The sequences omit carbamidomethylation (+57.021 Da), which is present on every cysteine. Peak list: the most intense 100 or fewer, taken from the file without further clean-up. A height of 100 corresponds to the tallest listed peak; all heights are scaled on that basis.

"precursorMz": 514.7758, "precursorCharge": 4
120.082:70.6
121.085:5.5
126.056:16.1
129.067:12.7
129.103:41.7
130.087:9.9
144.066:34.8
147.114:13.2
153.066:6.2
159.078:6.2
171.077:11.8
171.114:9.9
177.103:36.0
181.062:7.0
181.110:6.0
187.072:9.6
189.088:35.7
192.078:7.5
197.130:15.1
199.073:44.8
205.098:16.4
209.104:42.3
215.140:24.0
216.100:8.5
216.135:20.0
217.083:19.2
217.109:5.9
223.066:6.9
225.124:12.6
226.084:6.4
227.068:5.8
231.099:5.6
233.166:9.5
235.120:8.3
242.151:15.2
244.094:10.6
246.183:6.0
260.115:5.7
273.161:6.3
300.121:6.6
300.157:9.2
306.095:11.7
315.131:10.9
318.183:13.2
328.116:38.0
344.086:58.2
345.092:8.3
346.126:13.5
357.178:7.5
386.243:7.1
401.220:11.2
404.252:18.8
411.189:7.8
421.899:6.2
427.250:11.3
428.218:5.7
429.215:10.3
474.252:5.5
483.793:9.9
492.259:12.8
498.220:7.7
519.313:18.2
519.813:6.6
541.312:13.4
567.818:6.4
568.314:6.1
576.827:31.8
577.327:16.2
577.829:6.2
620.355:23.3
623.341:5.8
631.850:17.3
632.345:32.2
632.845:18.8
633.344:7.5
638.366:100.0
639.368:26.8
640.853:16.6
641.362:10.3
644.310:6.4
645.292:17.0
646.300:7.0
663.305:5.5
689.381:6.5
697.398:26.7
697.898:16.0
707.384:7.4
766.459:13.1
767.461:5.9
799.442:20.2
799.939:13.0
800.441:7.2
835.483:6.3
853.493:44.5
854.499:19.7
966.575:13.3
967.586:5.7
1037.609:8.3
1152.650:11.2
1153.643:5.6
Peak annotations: 147.114 y1, 246.183 y2, 404.252 y4, 541.312 y5, 181.110 y5(3+), 638.366 y6, 766.459 y7, 853.493 y8, 427.250 y8(2+), 966.575 y9, 483.793 y9(2+), 1037.609 y10, 519.313 y10(2+), 1152.650 y11, 576.827 y11(2+), 640.853 y12(2+), 697.398 y13(2+), 799.442 y15(2+), 217.083 b2, 346.126 b3, 663.305 b6, 129.103 y1-H2O, 130.087 y1-NH3, 386.243 y4-H2O, 620.355 y6-H2O, 835.483 y8-H2O, 567.818 y11-H2O(2+), 631.850 y12-H2O(2+), 632.345 y12-NH3(2+), 199.073 b2-H2O, 328.116 b3-H2O, 498.220 b5-H2O, 645.292 b6-H2O, 189.088 a2, 159.078 GT internal, 171.114 IG internal, 177.103 GF-CO internal, 187.072 DA internal, 205.098 GF internal, 216.100 QD-CO internal, 216.135 SK internal, 231.099 TE internal, 235.120 PH internal, 242.151 LQ internal, 244.094 QD internal, 300.157 EIG internal, 315.131 QDA internal, 318.183 IGF internal, 357.178 LQD internal, 428.218 LQDA internal, 492.259 PHGTV internal, 120.082 Imm-F, 121.085 Imm-F+i, 519.813 y10(2+)+i, 568.314 y11-H2O(2+)+i, 577.327 y11(2+)+i, 577.829 y11(2+)+2i, 632.845 y12-NH3(2+)+i, 633.344 y12-NH3(2+)+2i, 639.368 y6+i, 646.300 b6-H2O+i, 697.898 y13(2+)+i, 767.461 y7+i, 799.939 y15(2+)+i, 800.441 y15(2+)+2i, 854.499 y8+i, 967.586 y9+i
Plausible peptides:
  N(deam)TEIGFLQDALSKPHGTVK [high, 99%]
Mods: deamidation on N1
Theoretical neutral mass: 2055.0637 Da
Error: +5.1 ppm
Share of listed intensity explained: 74%
Cleavages seen: 15 of 18
Neutral mass: 2055.074 Da

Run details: The material is from Homo sapiens. Proteolysis was carried out with trypsin. Fragmentation was done with HCD.